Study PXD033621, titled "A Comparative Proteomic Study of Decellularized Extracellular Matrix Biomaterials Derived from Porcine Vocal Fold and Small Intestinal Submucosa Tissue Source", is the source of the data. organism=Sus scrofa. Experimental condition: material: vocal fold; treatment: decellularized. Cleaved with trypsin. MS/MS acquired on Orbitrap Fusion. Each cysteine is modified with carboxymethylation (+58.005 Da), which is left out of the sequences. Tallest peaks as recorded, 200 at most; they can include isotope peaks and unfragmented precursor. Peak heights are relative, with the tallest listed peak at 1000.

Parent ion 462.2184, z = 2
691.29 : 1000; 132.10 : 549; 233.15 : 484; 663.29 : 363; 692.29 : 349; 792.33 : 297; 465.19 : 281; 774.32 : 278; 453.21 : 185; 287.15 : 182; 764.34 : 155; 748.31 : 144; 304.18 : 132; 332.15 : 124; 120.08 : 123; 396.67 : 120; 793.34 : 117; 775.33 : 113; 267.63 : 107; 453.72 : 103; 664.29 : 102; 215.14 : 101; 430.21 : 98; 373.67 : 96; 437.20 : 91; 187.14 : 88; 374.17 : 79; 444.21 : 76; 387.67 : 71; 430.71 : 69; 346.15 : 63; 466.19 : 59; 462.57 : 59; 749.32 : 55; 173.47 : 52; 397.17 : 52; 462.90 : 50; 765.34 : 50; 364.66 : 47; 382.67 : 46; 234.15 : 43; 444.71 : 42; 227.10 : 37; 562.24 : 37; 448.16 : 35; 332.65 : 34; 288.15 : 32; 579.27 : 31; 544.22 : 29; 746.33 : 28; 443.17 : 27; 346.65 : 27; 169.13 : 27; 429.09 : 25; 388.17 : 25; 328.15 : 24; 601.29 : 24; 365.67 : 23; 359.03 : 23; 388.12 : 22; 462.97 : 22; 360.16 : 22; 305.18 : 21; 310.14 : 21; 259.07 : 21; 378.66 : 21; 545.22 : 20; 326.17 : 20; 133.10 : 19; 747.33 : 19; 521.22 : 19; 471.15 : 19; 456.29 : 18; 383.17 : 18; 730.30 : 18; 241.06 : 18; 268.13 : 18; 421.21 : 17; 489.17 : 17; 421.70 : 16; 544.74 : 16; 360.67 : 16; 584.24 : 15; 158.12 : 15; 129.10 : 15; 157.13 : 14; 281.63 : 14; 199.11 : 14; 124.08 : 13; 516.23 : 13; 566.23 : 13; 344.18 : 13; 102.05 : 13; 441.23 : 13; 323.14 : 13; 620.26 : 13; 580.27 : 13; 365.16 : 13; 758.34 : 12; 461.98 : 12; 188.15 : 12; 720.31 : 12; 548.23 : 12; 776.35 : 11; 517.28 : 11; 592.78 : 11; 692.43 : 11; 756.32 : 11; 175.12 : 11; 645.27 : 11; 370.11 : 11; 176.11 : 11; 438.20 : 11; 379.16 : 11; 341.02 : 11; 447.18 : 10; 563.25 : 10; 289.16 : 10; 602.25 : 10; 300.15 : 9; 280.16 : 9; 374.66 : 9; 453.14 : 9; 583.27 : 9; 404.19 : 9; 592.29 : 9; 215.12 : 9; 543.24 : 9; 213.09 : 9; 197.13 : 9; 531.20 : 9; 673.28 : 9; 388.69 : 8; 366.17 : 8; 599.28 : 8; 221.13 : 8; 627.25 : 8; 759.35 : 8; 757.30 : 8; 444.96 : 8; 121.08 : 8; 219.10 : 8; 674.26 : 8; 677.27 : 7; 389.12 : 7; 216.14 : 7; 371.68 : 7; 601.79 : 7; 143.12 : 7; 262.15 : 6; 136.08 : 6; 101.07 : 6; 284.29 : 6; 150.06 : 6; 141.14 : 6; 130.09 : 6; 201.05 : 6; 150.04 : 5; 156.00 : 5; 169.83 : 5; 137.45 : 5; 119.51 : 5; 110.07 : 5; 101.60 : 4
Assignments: y1 +L (132.10), y2 +T (233.15), y5 +CPE (620.26), y6 +R (776.35), b2 +FR (304.18), b3 +C (465.19), b4 +P (562.24), b4^2 (281.63), b5 +E (691.29), b5^2 (346.15), b6 +T (792.33), b6^2 (396.67), y2-18 (215.14), y3-18 (344.18), y4-18 (441.23), y5-18 (602.25), y6-18 (758.34), b2-17 (287.15), b3-18 (447.18), b3-17 (448.16), b5-18 (673.28), b5-17 (674.26), b6-18 (774.32), b6-18^2 (387.67), a3 (437.20), a5 (663.29), a6 (764.34), prec-18^2 (453.21), int PE-28 (199.11), int PE (227.10), int CP (259.07), int PET-18 (310.14), int PET (328.15), int CPE-18 (370.11), int CPE (388.12), int CPET (489.17), int RCPE (544.22), imm E (102.05), imm F (120.08), imm F M+1 (121.08), y1 M+1 (133.10), y2-18 M+1 (216.14), y2 M+1 (234.15), b2-17 M+1 (288.15), b2 M+1 (305.18), b5^2 M+1 (346.65), b6-18^2 M+1 (388.17), int CPE M+1 (389.12), b6^2 M+1 (397.17), a3 M+1 (438.20), prec-18^2 M+1 (453.72), b3 M+1 (466.19), int RCPE M+1 (545.22), b4 M+1 (563.25), a5 M+1 (664.29), b5 M+1 (692.29), y6-18 M+1 (759.35), a6 M+1 (765.34), b6-18 M+1 (775.33), b6 M+1 (793.34)
Proposed peptides:
1. FRCPETL, 98%
Calculated mass: 922.4219 Da | Error: +0.4 ppm | Share of listed intensity explained: 72% | Cleavages seen: 6 of 6 | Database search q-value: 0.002 | Measured neutral mass: 922.422 Da | Cleavage: one end was not made by the enzyme | Stretches of unproven order: none